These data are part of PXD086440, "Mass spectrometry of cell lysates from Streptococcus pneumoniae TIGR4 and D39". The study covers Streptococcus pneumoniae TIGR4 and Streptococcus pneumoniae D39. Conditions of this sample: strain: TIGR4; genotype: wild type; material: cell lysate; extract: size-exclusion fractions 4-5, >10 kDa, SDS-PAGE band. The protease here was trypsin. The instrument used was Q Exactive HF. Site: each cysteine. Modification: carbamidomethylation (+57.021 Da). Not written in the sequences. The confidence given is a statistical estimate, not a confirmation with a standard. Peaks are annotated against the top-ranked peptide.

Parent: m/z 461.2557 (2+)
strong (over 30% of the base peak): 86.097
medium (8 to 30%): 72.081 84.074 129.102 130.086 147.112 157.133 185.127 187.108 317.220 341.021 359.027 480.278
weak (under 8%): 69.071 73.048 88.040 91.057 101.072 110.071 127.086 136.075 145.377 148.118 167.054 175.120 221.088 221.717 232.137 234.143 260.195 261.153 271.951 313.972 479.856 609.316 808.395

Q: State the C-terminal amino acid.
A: It is lysine (K).

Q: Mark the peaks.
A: 147.112: y1 +K; 260.195: y2 +L; 317.220: y3 +G; 480.278: y4 +Y; 609.316: y5 +E; 185.127: b2 +IA; 129.102: y1-H2O; 130.086: y1-NH3; 157.133: a2; 221.088: YG internal; 86.097: imm L/I; 101.072: imm Q; 136.075: imm Y

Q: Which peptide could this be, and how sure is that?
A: IAQEYGLK
Match probability: 99%
Runners-up: none close

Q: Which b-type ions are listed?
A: b2.

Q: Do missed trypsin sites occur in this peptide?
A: Missed sites: 0.

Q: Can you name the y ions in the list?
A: y1, y2, y3, y4 and y5.

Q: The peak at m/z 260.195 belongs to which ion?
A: m/z 260.195 is assigned as y2, that is, the last 2 residues (LK), charge 1+.